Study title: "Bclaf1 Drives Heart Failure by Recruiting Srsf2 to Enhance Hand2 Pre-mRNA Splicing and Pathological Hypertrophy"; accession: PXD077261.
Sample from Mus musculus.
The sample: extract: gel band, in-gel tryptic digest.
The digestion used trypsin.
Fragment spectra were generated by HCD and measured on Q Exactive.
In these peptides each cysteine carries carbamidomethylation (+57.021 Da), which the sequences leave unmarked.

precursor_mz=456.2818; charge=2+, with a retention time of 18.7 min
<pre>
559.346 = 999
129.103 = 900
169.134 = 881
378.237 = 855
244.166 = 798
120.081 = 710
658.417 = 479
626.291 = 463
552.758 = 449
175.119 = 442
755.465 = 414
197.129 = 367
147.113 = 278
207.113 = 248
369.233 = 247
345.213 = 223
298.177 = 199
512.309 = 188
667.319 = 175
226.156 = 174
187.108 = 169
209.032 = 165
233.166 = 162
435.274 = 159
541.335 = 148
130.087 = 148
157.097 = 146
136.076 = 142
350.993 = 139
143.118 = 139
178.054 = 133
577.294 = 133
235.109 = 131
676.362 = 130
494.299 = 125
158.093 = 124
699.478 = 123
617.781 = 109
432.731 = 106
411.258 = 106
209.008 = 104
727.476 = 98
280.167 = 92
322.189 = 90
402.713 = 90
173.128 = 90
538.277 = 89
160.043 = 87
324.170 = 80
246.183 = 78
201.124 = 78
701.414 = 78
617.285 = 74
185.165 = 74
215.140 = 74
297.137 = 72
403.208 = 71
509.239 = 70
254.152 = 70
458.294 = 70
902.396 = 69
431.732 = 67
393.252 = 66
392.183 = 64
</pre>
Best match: GVPVTLTPK (0.99)
Modified residues: none; Chemical formula: C42H74N10O12; Precursor mass error: +0.3 ppm; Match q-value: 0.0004; From protein: Nascent polypeptide-associated complex subunit alpha, muscle-specific form (Naca, P70670); Residues: 1265-1273; Taxon: Mus musculus; Observed mass: 910.549 Da
Peaks accounted for: [(147.113, "y_1"), (244.166, "y_2"), (345.213, "y_3"), (458.294, "y_4"), (559.346, "y_5"), (658.417, "y_6"), (755.465, "y_7"), (378.237, "y_7++"), (157.097, "b_2"), (254.152, "b_3"), (130.087, "y_1-NH3"), (541.335, "y_5-H2O"), (369.233, "y_7-H2O++"), (129.103, "a_2"), (226.156, "a_3"), (169.134, "VP-CO internal"), (173.128, "VT-CO internal"), (197.129, "VP internal"), (201.124, "VT internal"), (215.140, "TL internal"), (280.167, "PVT-H2O internal"), (298.177, "PVT internal"), (411.258, "PVTL internal"), (512.309, "PVTLT internal")]